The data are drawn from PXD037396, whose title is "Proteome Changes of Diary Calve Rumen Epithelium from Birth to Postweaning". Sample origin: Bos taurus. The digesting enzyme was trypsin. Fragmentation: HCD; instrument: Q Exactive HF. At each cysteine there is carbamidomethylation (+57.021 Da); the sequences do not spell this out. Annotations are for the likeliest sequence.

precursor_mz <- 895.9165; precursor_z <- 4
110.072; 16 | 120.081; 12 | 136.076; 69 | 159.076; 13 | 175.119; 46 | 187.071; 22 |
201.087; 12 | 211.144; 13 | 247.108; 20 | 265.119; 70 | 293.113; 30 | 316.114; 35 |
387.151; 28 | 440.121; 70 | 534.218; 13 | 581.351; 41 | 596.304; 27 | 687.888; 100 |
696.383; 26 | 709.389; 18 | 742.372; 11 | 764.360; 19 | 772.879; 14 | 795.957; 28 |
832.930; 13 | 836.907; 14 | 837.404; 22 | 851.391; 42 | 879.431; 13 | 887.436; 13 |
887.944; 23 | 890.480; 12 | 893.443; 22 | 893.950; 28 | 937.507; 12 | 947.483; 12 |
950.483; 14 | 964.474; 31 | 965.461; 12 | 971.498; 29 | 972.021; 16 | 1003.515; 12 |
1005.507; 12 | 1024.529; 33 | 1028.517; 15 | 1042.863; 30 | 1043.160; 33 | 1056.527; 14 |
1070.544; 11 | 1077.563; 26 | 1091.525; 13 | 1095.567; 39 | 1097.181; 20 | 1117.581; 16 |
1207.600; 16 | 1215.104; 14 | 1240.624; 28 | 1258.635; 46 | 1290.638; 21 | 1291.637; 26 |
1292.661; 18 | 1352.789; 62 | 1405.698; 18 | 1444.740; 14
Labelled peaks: 110.072 imm(H); 136.076 imm(Y); 175.119 y1; 265.119 a2; 293.113 b2; 316.114 int EAD; 387.151 int EADA; 581.351 y5; 696.383 y6; 836.907 y14++; 837.404 y14++ isotope; 893.443 y15++; 893.950 y15++ isotope; 1005.507 y17-NH3++
Possible peptides:
- EYYSEADASHCIQQILESVNHCHLN(+0.98)GIVHR: 0.60